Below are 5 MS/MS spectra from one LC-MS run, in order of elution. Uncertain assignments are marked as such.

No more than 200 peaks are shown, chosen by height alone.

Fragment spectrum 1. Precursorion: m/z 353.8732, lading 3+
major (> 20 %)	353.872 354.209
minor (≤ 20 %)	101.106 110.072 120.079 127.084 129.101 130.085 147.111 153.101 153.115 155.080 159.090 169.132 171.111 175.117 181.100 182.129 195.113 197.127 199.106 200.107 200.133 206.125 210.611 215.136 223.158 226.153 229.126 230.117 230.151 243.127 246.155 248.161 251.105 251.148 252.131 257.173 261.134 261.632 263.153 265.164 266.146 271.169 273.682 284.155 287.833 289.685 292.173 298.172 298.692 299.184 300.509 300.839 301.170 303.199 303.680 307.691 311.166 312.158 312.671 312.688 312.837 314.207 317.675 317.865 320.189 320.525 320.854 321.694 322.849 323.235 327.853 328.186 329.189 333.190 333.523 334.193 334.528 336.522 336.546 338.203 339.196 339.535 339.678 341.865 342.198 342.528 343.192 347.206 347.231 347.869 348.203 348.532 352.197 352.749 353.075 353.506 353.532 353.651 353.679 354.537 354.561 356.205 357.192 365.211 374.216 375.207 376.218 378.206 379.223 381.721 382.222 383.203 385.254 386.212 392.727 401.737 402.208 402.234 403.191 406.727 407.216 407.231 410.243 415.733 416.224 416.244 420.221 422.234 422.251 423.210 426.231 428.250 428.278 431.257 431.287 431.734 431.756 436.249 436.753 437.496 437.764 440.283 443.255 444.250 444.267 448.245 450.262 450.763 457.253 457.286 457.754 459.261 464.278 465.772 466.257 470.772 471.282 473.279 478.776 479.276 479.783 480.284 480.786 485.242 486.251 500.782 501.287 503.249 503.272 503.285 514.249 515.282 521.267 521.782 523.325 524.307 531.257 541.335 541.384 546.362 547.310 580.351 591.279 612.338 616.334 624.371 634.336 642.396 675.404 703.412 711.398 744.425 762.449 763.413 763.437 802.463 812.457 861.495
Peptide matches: unknown

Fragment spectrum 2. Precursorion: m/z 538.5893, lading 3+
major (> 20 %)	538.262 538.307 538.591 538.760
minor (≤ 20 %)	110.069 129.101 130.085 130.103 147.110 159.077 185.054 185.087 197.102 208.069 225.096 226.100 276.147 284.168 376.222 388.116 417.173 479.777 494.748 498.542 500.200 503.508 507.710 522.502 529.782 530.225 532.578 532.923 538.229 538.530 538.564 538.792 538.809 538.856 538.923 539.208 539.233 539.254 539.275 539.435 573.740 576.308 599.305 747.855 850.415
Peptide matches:
1. TGEER(me)HDC(cam)FLAHK [40%]
2. TGEERHD(me)C(cam)FLAHK [40%]
3. TGE(me)ERHDC(cam)FLAHK [5%]
4. TGEE(me)RHDC(cam)FLAHK [5%]
Ions assigned, taking the likeliest candidate:
110.069 immonium H
129.101 y1-H2O
130.085 y1-NH3
147.110 y1
159.077 b2
284.168 y2
500.200 b8++
532.578 precursor-H2O+++
532.923 precursor-NH3+++
538.591 precursor+++
573.740 b9++
599.305 y9++
747.855 y12-H2O++

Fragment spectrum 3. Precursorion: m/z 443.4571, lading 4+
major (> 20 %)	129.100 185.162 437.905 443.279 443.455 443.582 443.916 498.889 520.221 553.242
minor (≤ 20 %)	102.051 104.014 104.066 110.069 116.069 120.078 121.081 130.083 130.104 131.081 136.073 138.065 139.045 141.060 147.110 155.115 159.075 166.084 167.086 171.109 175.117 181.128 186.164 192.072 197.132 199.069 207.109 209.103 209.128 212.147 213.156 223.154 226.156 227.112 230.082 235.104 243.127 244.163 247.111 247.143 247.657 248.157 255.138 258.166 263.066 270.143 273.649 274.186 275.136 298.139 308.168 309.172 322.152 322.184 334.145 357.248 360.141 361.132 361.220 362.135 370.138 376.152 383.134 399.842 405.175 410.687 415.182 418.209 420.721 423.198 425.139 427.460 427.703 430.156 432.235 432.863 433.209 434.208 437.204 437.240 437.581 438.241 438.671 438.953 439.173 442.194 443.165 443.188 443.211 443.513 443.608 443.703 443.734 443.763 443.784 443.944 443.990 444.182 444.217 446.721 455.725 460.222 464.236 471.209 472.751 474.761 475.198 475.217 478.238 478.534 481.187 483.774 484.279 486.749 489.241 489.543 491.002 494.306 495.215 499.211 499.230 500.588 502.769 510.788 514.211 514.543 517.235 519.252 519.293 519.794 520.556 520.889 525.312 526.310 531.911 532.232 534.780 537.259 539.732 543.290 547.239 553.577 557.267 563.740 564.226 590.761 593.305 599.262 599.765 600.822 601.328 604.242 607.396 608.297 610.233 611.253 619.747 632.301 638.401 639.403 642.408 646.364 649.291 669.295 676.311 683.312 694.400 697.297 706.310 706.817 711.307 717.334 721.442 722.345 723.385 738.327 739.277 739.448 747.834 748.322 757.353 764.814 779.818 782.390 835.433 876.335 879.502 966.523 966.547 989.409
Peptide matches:
1. LVM(ox)DVAHIHEEC(pam)C(cam)K [90%]
Cleavages seen: 12 of 13
Ions assigned:
110.069 immonium H
147.110 y1
185.162 a2
186.164 a2 M+1
213.156 b2
361.132 y5-H2O++
362.135 internal VM(ox)D
370.138 y5++
399.842 y9+++
415.182 y13++++
423.198 internal DVAH
430.156 y6-NH3++
432.863 y10+++
438.671 y6++
438.953 precursor-H2O++++
439.173 y6++ M+1
443.455 precursor++++
471.209 y11+++
475.217 b4
481.187 y3
495.215 y7++
520.221 y12+++
520.556 y12+++ M+1
520.889 y12+++ M+2
553.242 y13+++
553.577 y13+++ M+1
563.740 y8++
599.262 y9++
599.765 y9++ M+1
610.233 y4
697.297 y11-H2O++
706.310 y11++
706.817 y11++ M+1
739.277 y5
779.818 y12++
782.390 b7
876.335 y6
989.409 y7

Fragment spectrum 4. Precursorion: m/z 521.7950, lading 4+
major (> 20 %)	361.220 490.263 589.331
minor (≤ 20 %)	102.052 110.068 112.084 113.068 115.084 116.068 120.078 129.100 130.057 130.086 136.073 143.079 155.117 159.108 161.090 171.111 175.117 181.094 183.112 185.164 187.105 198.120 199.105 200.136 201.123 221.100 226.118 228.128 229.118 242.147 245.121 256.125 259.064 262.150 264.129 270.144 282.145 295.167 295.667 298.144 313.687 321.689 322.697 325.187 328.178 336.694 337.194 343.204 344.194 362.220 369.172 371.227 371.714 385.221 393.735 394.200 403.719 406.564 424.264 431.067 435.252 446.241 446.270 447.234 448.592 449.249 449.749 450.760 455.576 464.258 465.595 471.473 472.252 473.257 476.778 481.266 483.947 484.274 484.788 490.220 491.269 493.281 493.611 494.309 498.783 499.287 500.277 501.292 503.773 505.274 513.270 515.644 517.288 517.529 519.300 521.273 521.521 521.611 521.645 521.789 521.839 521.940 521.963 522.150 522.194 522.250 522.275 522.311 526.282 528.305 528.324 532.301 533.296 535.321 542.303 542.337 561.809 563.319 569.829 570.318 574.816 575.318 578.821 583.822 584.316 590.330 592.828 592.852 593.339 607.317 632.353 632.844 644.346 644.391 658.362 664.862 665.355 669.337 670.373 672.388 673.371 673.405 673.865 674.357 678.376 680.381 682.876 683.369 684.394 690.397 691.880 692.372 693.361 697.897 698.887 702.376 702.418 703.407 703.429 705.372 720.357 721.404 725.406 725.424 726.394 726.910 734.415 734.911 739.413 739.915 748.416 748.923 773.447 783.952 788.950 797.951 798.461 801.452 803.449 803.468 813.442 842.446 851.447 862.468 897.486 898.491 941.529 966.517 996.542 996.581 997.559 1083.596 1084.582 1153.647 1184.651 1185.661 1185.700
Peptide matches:
1. QIVE(-h2o)SFVPRIC(cam)ALVIDSR [20%]
2. QIVES(-h2o)FVPRIC(cam)ALVIDSR [15%]
3. other [65%]
Ions assigned, taking the likeliest candidate:
120.078 immonium F
175.117 y1
201.123 internal ID-CO
229.118 internal ID
242.147 b2
245.121 y2-NH3
262.150 y2
295.167 y5++
295.667 y5++ M+1
343.204 y6-NH3++
472.252 y4-H2O
473.257 y4-H2O M+1
490.263 y4
491.269 y4 M+1
517.288 precursor-H2O++++
517.529 precursor-NH3++++
521.789 precursor++++
589.331 y5
590.330 y5 M+1
592.828 y10-H2O++
669.337 b6-NH3
684.394 y6-H2O
691.880 b12++
702.418 y6
739.413 b13-H2O++
739.915 b13-H2O++ M+1
748.416 b13++
748.923 b13++ M+1
773.447 y7
788.950 b14-H2O++
797.951 b14++
1184.651 y10-H2O
1185.661 y10-H2O M+1

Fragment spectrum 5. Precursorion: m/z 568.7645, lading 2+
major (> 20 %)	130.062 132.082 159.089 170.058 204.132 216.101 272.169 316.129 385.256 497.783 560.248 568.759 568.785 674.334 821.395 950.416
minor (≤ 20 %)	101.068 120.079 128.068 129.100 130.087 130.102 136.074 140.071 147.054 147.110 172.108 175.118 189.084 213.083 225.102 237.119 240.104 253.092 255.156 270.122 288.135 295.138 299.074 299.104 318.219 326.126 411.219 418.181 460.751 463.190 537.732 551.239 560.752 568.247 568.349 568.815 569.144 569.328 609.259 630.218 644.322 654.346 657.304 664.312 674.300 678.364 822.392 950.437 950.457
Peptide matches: unknown

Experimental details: Proteins were cut into peptides with trypsin. Fragmentation method: HCD.